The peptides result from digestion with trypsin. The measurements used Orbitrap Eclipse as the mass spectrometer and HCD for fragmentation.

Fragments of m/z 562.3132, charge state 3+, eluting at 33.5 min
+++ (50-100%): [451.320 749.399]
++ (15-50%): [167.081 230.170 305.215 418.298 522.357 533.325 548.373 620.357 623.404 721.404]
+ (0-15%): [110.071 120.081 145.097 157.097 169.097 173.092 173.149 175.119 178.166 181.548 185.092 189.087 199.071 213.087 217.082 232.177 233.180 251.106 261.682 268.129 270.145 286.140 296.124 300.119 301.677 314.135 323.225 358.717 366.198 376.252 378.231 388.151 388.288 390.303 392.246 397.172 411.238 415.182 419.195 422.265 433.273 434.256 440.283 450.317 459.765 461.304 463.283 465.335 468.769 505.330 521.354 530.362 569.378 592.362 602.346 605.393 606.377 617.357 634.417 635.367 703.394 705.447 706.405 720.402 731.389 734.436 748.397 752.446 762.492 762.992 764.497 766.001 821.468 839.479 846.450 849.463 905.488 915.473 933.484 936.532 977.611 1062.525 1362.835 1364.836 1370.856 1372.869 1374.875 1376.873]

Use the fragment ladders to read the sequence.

The precursor appears at m/z 562.3132 with charge 3+; its neutral mass is 1683.918 Da.

From the C-terminus, the y series, with water plus one proton (19.018) as its origin:
y1 451.320: +432.302 = K(+304.21)
y2 522.357: +71.037 = A
y3 623.404: +101.047 = T
y4 752.446: +129.042 = E
y5 839.479: +87.033 = S
y6 936.532: +97.053 = P
Subtracting the last y ion from MH+: 748.39 = an unread stretch

We read the b series from the N-terminus, starting from a proton (1.007):
b1 418.298: +417.291 = L/I with the terminal +304.21
b2 533.325: +115.027 = D
b3 620.357: +87.032 = S
b4 749.399: +129.042 = E
b5 846.450: +97.051 = P
b6 933.484: +87.034 = S
b7 1062.525: +129.041 = E
Last b ion to whole peptide (MH+, less water): 604.39 = an unread stretch

Peptide matched to the spectrum: (tmtpro)-LDSEPSETAK(tmtpro), computed mass 1683.918 Da. The steps do not tell L from I, so the letters chosen there are not shown by the ladders.

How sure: 0.99
Fragment ions: int TA-CO (145.097) | int PS-CO (157.097) | int PS-H2O (167.081) | int TA (173.092) | int PS (185.092) | int SE-CO (189.087) | int SE-H2O (199.071) | int SE (217.082) | y2(2+) (261.682) | int SEP-H2O (296.124) | whole tag (305.215) | int SEP (314.135) | a1 (390.303) | y5-H2O(2+) (411.238) | int PSET (415.182) | b1 (418.298) | y1 (451.320) | y6-H2O(2+) (459.765) | y6(2+) (468.769) | a2 (505.330) | y2 (522.357) | b2 (533.325) | a3 (592.362) | b3-H2O (602.346) | y3-H2O (605.393) | y3-NH3 (606.377) | b3 (620.357) | y3 (623.404) | a4 (721.404) | b4-H2O (731.389) | y4-H2O (734.436) | b4 (749.399) | y4 (752.446) | y5-H2O (821.468) | y5 (839.479) | b5 (846.450) | a6 (905.488) | b6-H2O (915.473) | b6 (933.484) | y6 (936.532) | b7 (1062.525)